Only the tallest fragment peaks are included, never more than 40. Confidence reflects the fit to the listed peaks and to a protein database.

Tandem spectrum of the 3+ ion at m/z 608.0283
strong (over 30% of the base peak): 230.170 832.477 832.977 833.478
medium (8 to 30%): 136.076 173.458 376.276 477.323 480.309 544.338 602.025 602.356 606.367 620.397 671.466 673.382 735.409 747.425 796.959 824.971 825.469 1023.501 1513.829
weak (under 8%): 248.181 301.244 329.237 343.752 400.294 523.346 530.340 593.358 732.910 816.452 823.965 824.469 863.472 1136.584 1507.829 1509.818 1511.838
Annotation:
- 230.170: tag ion
- 301.244: a(1)
- 329.237: b(1)
- 343.752: b(2)++
- 376.276: y(1)
- 400.294: b(3)++
- 477.323: y(2)
- 480.309: b(4)++
- 544.338: b(5)++
- 602.025: precursor-H2O+++
- 602.356: precursor-NH3+++
- 606.367: y(3)
- 673.382: b(7)++
- 735.409: y(4)
- 747.425: y(8)++
- 863.472: y(5)
- 1023.501: y(6)
- 1136.584: y(7)
Suggested sequence: (tmt)-VK(tmt)LC(cam)QEETK(tmt)
Match probability: 0.99
Share of listed intensity explained: 38%
Backbone bonds with an ion: 8 of 8
Protein: Probable E3 ubiquitin-protein ligase TRIML1 (TRIML1, Q8N9V2)
Protein's organism: Homo sapiens
Residues whose order the peaks leave open: none

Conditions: The sample was sourced from Homo sapiens. Sample details: material: sperm from semen; clinical group: normal. enzyme=trypsin. Data were collected with HCD fragmentation on Orbitrap Fusion.